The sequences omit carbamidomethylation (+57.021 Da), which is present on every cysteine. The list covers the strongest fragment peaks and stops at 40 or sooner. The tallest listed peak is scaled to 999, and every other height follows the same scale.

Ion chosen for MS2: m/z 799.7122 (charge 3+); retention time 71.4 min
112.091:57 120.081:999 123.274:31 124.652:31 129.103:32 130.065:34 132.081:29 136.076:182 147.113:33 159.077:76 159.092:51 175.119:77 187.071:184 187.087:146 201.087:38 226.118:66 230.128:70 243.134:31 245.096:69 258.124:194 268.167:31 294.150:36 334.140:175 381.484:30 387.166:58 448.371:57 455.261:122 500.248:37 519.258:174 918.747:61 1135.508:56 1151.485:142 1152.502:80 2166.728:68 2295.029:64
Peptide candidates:
1. AWEILAEDAPMYIM(ox)DIPQM(ox)K [55%]
2. AWEILAEDAPM(ox)YIMDIPQM(ox)K [30%]
Same sequence; the site is what is uncertain.
Observed mass: 2396.115 Da
Peak annotations (top candidate):
- y1-18, 129.103
- imm Y, 136.076
- y1, 147.113
- imm W, 159.092
- a2, 230.128
- b2, 258.124
- y2, 294.150
- b3, 387.166
- y4-64, 455.261
- b4, 500.248
- y4, 519.258

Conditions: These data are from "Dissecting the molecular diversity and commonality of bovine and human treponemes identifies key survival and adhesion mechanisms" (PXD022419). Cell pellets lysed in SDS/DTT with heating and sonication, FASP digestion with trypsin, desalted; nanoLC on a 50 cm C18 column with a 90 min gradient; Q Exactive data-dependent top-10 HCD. Experimental condition: organism: Treponema pedis; material: cell pellet. For digestion, trypsin was used. Run on Q Exactive.